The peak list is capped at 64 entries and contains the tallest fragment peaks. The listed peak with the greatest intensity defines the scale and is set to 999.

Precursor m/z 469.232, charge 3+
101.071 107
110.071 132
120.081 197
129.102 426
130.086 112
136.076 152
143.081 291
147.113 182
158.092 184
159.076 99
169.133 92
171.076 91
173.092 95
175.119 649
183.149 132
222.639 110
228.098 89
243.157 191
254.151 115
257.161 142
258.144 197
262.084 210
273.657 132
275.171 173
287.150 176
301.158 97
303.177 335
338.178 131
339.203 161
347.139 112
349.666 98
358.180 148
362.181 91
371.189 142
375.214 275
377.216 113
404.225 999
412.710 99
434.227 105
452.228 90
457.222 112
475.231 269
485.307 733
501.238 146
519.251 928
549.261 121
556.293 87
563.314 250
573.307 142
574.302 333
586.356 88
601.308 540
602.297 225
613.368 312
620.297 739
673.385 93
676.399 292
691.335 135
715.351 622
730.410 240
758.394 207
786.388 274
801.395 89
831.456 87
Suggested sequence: FRAPENATDTGAR
Match confidence: confident
Competing matches: -
Modified residues: none
Elemental formula: C58H92N20O21
Theoretical neutral mass: 1404.6746 Da
Backbone bonds with an ion: 8 of 12
Residues the ladder does not order: F1-A3, P4-E5, G11-A12
Annotated peaks:
175.119 → y1+
303.177 → y3+
404.225 → y4+
519.251 → y5+
620.297 → y6+
691.335 → y7+
375.214 → b3+
601.308 → b5+
301.158 → b5++
715.351 → b6+
358.180 → b6++
786.388 → b7+
158.092 → y1-NH3+
501.238 → y5-H2O+
287.150 → b2-NH3+
349.666 → b6-NH3++
758.394 → a7+
159.076 → int. TG
173.092 → int. AT
120.081 → imm. F
Likely also present: KVC(cam)SVTGSTPIQK (3+), giving y1+ 147.113, y2+ 275.171, b4+ 475.231, y4+ 485.307, b5+ 574.302, y5+ 586.356, y6+ 673.385, y7+ 730.410, y8+ 831.456

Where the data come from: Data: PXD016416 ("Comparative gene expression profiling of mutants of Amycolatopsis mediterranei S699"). Origin (species): Amycolatopsis mediterranei S699. Experimental condition: material: cells. The proteins had been digested by trypsin. Acquired on Q Exactive.